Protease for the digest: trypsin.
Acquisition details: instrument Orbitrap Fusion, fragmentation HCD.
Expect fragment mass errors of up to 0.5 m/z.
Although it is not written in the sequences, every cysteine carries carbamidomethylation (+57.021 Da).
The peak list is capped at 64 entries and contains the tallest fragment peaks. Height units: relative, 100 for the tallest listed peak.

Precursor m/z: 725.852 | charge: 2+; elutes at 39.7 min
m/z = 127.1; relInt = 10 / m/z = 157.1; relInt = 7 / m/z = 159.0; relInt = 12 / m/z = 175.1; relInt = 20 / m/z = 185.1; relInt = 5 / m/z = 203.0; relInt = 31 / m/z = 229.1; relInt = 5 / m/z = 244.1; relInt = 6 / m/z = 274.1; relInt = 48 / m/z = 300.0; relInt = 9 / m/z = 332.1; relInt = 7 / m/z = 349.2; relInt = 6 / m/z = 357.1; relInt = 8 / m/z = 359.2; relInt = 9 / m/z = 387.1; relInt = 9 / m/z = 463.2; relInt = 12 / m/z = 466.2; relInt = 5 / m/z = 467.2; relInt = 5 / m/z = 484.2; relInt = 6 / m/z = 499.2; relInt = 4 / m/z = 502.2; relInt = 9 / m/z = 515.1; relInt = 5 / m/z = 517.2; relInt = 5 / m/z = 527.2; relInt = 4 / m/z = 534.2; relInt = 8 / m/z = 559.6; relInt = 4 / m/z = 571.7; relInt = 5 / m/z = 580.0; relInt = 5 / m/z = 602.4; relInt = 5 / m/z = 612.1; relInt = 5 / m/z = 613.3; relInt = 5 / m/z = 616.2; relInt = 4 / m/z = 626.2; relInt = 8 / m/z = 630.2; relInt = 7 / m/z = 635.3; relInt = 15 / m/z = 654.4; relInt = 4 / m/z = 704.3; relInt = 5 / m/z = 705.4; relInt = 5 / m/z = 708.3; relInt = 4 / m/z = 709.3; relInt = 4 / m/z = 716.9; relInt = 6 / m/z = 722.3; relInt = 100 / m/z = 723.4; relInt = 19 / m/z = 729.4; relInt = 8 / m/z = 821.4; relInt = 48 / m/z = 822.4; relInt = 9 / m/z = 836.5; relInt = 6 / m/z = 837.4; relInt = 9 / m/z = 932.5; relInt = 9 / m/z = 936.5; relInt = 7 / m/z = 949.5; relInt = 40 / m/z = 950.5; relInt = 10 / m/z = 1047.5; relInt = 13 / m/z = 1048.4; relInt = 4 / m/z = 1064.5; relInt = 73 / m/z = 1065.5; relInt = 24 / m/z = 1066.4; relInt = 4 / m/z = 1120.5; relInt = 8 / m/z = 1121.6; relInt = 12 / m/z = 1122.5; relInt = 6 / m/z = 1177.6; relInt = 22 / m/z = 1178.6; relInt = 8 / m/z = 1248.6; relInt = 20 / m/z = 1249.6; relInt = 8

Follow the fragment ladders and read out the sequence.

The precursor has m/z 725.852 and charge 2+, which gives a neutral mass of 1449.689 Da.

In the y series, reading runs from the C-terminus and begins at water plus a proton (19.018):
y(n) 349.2: +330.2 = a gap, not read here
y(n) 463.2: +114.0 = N
y(n) 534.2: +71.0 = A
y(n) 635.3: +101.1 = T
y(n) 722.3: +87.0 = S
y(n) 821.4: +99.1 = V
y(n) 949.5: +128.1 = K/Q
y(n) 1064.5: +115.0 = D
y(n) 1177.6: +113.1 = L/I
y(n) 1248.6: +71.0 = A
The whole peptide (MH+) lies 202.1 above the last y ion, matching a gap (could be A + M, or D + S, or T + T, in either order)

We read the b series from the N-terminus, starting from a proton (1.007):
b2 203.0: +202.0 = a gap (could be A + M, or D + S, or T + T, in either order)
b3 274.1: +71.1 = A
b4 387.1: +113.0 = L/I
b5 502.2: +115.1 = D
b6 630.2: +128.0 = K/Q
b7 729.4: +99.2 = V

Putting the steps together: {202.0}ALD(K/Q)VSTAN{330.2}. This is not a full sequence. Any L could be I.

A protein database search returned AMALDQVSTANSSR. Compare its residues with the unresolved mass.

Gap 202.0 -> AM (202.078)
Gap 330.2 -> SSR (330.165)
Whole peptide: calculated 1449.688 Da, measured 1449.689.

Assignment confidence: firm, 99%
Fragment assignments:
mz,ion
157.1,y_1-18
175.1,y_1 or a_2
185.1,b_2-18
203.0,b_2
244.1,y_2-18
274.1,b_3
332.1,y_3-17
349.2,y_3
359.2,a_4
387.1,b_4
463.2,y_4
466.2,y_9-18^2
484.2,b_5-18
502.2,b_5
517.2,y_5-17
534.2,y_5
602.4,a_6
630.2,b_6
635.3,y_6
704.3,y_7-18
705.4,y_7-17
716.9,p-18^2
722.3,y_7
723.4,y_7 iso1
729.4,b_7
821.4,y_8
822.4,y_8 iso1
932.5,y_9-17
949.5,y_9
950.5,y_9 iso1
1047.5,y_10-17
1048.4,y_10-17 iso1
1064.5,y_10
1065.5,y_10 iso1
1177.6,y_11
1178.6,y_11 iso1
1248.6,y_12
1249.6,y_12 iso1